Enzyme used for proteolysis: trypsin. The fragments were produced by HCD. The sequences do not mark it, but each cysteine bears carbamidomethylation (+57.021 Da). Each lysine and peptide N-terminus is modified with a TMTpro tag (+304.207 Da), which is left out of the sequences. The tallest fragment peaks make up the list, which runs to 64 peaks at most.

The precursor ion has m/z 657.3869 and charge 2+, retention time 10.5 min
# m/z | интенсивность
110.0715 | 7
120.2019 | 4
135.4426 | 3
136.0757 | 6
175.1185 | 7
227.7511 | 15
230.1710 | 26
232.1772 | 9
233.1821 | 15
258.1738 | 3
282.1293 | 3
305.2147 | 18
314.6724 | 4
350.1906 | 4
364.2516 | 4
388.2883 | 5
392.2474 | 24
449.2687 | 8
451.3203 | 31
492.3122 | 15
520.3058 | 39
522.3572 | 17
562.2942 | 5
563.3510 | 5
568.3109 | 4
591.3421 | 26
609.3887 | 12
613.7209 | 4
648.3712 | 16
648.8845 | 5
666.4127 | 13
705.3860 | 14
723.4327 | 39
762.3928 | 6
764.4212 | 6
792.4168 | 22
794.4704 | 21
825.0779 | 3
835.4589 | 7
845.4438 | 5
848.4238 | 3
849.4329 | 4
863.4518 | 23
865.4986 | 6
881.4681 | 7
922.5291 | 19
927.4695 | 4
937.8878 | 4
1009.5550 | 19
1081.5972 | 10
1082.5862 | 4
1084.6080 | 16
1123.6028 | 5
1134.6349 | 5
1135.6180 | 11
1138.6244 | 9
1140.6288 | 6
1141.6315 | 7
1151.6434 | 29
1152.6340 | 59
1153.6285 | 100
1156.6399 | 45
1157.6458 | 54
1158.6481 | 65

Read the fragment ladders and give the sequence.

The precursor ion at m/z 657.3869 carries charge 2+, so its neutral mass is 1312.759 Da.

The y-ion series, read from the C-terminus, with a start of 19.018 (water plus a proton):
y1 451.3203: +432.3025 = K(+304.21)
y2 522.3572: +71.0369 = A
y3 609.3887: +87.0315 = S
y4 666.4127: +57.0240 = G
y5 723.4327: +57.0200 = G
y6 794.4704: +71.0377 = A
y(n) 922.5291: +128.0587 = a gap, perhaps Q, or A + G
What remains between the final y ion and the whole peptide (MH+)? 391.24 = S with the terminal +304.21

Take a proton (1.007) as the start and read the b series from the N-terminus:
b1 392.2474: +391.2401 = S with the terminal +304.21
b2 449.2687: +57.0213 = G
b3 520.3058: +71.0371 = A
b4 591.3421: +71.0363 = A
b(n) 705.3860: +114.0439 = tentatively N, or G + G
b(n) 792.4168: +87.0308 = S
b(n) 863.4518: +71.0350 = A
Last b ion to MH+ minus water: 432.30 = K(+304.21)

Matched peptide: SGAAGGSAK. Calculated mass: 1312.760 Da.

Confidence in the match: 0.99
Peak annotations: 451.3203 y1 +K | 522.3572 y2 +A | 609.3887 y3 +S | 666.4127 y4 +G | 723.4327 y5 +G | 794.4704 y6 +A | 922.5291 y8 +GA | 392.2474 b1 +S | 449.2687 b2 +G | 520.3058 b3 +A | 591.3421 b4 +A | 705.3860 b6 +GG | 792.4168 b7 +S | 863.4518 b8 +A | 845.4438 b8-H2O | 364.2516 a1 | 492.3122 a3 | 563.3510 a4 | 764.4212 a7 | 835.4589 a8 | 305.2147 cleaved tag